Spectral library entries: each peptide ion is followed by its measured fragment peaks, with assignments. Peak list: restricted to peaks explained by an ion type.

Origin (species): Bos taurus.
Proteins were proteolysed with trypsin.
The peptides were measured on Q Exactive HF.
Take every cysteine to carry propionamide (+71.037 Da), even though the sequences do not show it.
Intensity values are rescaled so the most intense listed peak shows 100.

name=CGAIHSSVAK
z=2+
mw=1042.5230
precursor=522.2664
n	Ion m/z	Relative intensity	Ion
1	303.1120	100	b3
2	513.7558	99	p-NH3++
3	129.1022	81	y1-H2O
4	147.1124	76	y1
5	86.0969	62	Imm-L/I
6	84.0811	55	Imm-K-NH3
7	218.1503	52	y2
8	491.2807	44	y5
9	130.0860	40	y1-NH3
10	628.3392	37	y6
11	110.0712	32	Imm-H
12	147.0585	28	a1
13	232.0739	27	b2
14	741.4240	22	y7
15	812.4630	19	y8
16	513.2612	18	p-H2O++
17	553.2535	16	b5
18	201.1229	13	y2-NH3
19	897.4158	13	b9
20	200.1388	13	y2-H2O
21	404.2469	12	y4
Match confidence: 0.99

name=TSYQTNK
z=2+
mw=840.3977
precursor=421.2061
n	Ion m/z	Relative intensity	Ion
1	74.0605	100	a1
2	161.0924	76	a2
3	189.0874	50	b2
4	136.0757	50	Imm-Y
5	362.2030	36	y3
6	653.3275	36	y5
7	129.1022	32	y1-H2O
8	261.1572	20	y2
9	740.3484	16	y6
10	490.2634	16	y4
11	473.2356	16	y4-NH3
12	130.0863	16	y1-NH3
Match confidence: 0.99

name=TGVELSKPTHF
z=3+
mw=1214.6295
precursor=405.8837
n	Ion m/z	Relative intensity	Ion
1	129.1025	100	internal GV-CO
2	86.0968	80	Imm-L/I
3	120.0810	72	Imm-F
4	84.0448	47	Imm-E-H2O
5	501.2417	43	y4
6	157.0973	35	internal GV
7	110.0716	32	Imm-H
8	131.0815	24	a2
9	159.0768	23	b2
10	479.7525	23	y8++
11	716.3716	22	y6
12	303.1458	22	y2
13	84.0809	20	Imm-K-NH3
14	201.1237	18	internal LS
15	557.7978	16	y10++
16	470.7438	15	y8-H2O++
17	229.1189	14	internal VE
18	829.4600	14	y7
19	102.0553	12	Imm-E
20	286.1399	11	internal GVE
21	141.0645	11	b2-H2O
22	166.0863	9	y1
23	216.1335	9	internal SK
24	415.2301	9	y7++
25	483.2358	9	y4-H2O
26	258.1474	8	b3
Match confidence: 0.99